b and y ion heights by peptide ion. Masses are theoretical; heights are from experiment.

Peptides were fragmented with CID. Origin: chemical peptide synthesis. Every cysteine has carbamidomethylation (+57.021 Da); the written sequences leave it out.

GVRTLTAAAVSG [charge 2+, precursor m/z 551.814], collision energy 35
163.07 <2> = y2
262.14 <4> = y3
313.20 <2> = b3
314.69 <2> = b6++
333.18 <3> = y4
385.73 <2> = b8++
404.21 <2> = y5
414.25 <2> = b4
421.25 <31> = b9++
470.78 <100> = b10++
473.77 <2> = y10++
475.25 <3> = y6
514.30 <89> = b11++
523.30 <9> = y11++
527.33 <4> = b5
576.30 <1> = y7
628.38 <3> = b6
689.38 <2> = y8
699.41 <4> = b7
770.45 <10> = b8
841.49 <28> = b9
940.56 <16> = b10

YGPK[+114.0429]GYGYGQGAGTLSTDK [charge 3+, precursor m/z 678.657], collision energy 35
221.09 <4> = b2
262.14 <3> = y2
282.16 <2> = y5++
332.68 <1> = y6++
363.19 <10> = y3
390.69 <2> = b6++
396.71 <1> = y8++
419.20 <2> = b7++
425.22 <8> = y9++
450.22 <26> = y4
489.25 <15> = y10++
500.73 <17> = b8++
517.76 <16> = y11++
529.24 <11> = b9++
560.28 <32> = b4
563.30 <18> = y5
593.27 <99> = b10++
599.29 <38> = y12++
617.30 <23> = b5
621.78 <93> = b11++
627.80 <17> = y13++
657.30 <83> = b12++
664.35 <10> = y6
685.81 <5> = b13++
709.33 <6> = y14++
721.37 <100> = y7
736.33 <11> = b14++
737.84 <31> = y15++
780.37 <24> = b6
792.41 <35> = y8
792.88 <15> = b15++
836.39 <8> = b16++
837.39 <19> = b7
849.43 <98> = y9
858.91 <7> = y16++
886.92 <10> = b17++
907.44 <16> = y17++
935.95 <14> = y18++
944.43 <25> = b18++
977.49 <8> = y10
1000.45 <21> = b8
1034.51 <12> = y11
1057.47 <12> = b9
1185.53 <7> = b10

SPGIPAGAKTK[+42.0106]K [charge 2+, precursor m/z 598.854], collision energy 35
185.09 <2> = b2
242.11 <14> = b3
317.22 <1> = y2
337.71 <1> = y6++
355.20 <21> = b4
418.27 <2> = y3
421.76 <12> = y8++
440.75 <1> = b10++
452.25 <1> = b5
478.30 <3> = y9++
506.81 <13> = y10++
523.29 <2> = b6
525.80 <2> = b11++
546.36 <3> = y4
555.34 <3> = y11++
580.31 <12> = b7
674.42 <3> = y6
745.46 <2> = y7
842.51 <100> = y8
880.49 <1> = b10
1012.61 <2> = y10
1050.59 <3> = b11

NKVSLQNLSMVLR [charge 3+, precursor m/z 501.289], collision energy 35
175.12 <3> = y1
243.15 <4> = b2
259.66 <3> = y4++
288.20 <7> = y2
303.18 <6> = y5++
335.70 <7> = b6++
342.21 <10> = b3
359.72 <4> = y6++
387.27 <25> = y3
392.72 <13> = b7++
416.74 <5> = y7++
429.25 <3> = b4
449.26 <87> = b8++
480.77 <4> = y8++
492.78 <25> = b9++
518.31 <31> = y4
537.31 <1> = y9++
542.33 <5> = b5
558.30 <12> = b10++
580.83 <5> = y10++
605.34 <100> = y5
607.83 <7> = b11++
630.36 <4> = y11++
664.37 <8> = b12++
670.39 <8> = b6
694.41 <4> = y12++
718.43 <5> = y6
784.43 <11> = b7
832.47 <5> = y7
897.52 <2> = b8